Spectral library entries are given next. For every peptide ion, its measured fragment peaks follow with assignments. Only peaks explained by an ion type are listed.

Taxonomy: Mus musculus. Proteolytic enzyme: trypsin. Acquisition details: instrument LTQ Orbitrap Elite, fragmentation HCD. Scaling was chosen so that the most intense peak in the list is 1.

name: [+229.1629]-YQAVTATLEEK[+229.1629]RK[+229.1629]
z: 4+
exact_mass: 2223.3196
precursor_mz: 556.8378
m/e|Relative intensity|Ion
101.07|0.153|imm. Q
136.08|0.284|imm. Y
200.10|0.080|int. QA
230.17|1.000|whole tag
365.24|0.099|a1
376.28|0.277|y1
393.23|0.231|b1
521.29|0.515|b2
564.33|0.159|a3
592.33|0.615|b3
672.92|0.119|y7-NH3++
681.43|0.095|y7++
691.40|0.208|b4
716.94|0.138|y8++
767.47|0.262|y9++
//
Match probability: 99%

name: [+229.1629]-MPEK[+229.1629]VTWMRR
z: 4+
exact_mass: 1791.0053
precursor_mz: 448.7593
m/e|Relative intensity|Ion
104.05|0.135|imm. M
159.09|0.159|imm. W
175.12|0.516|y1
230.17|1.000|whole tag
331.22|0.064|y2
333.22|0.111|a1
361.21|0.391|b1
445.23|0.120|y3-NH3
472.79|0.358|b4++
477.94|0.189|y9+++
522.32|0.065|b5++
587.30|0.137|b3
631.31|0.158|y4-NH3
707.89|0.103|y9-NH3++
732.36|0.161|y5-NH3
831.43|0.065|y6-NH3
//
Match probability: 99%

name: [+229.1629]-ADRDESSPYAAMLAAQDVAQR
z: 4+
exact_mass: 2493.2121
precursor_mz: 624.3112
m/e|Relative intensity|Ion
101.07|0.112|imm. Q
104.05|0.292|imm. M
136.08|0.226|imm. Y
175.12|0.188|y1
230.17|0.672|whole tag
286.15|0.095|y2-NH3
374.21|0.176|y3
473.28|0.222|y4
495.74|0.239|b7++
588.31|0.285|y5
661.32|0.989|b10++
695.35|0.306|y13-H2O++
696.83|1.000|b11++
716.37|0.268|y6
762.35|0.171|b12++
787.40|0.299|y7
858.44|0.368|y8
971.53|0.107|y9
//
Match probability: 99%